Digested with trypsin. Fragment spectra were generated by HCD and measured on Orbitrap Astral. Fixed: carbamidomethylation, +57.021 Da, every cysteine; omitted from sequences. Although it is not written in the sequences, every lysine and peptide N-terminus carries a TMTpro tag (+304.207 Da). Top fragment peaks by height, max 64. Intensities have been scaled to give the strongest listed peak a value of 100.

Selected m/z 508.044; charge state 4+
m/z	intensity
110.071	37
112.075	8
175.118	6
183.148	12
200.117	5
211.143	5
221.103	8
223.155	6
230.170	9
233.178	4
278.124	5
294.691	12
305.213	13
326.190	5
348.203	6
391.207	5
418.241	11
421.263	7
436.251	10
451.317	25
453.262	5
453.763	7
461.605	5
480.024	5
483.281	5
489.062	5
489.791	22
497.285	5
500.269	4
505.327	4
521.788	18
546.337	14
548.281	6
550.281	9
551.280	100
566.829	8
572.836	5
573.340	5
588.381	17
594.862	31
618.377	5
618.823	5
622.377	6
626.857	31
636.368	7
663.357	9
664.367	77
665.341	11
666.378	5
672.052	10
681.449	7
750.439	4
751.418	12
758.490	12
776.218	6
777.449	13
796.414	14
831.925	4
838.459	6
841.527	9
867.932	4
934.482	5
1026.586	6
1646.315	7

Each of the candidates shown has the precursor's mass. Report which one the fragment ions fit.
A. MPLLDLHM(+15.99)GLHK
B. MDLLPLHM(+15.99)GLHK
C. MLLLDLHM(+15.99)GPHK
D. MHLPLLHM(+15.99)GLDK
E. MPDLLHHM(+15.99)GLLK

B fits best.

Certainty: 99%
Peak identities: immonium H 110.071, int. LP-CO 183.148, int. LP 211.143, y2++ 294.691, intact tag 305.213, y6+++ 348.203, y8+++ 418.241, y5-CH4SO++ 421.263, b1 436.251, y1 451.317, y5++ 453.262, y6-CH4SO++ 489.791, y6++ 521.788, b2 551.280, y2 588.381, y8-CH4SO++ 594.862, y8++ 626.857, a3 636.368, b3 664.367, int. PLHM(+15.99)GL 665.341, y4 758.490, b4 777.449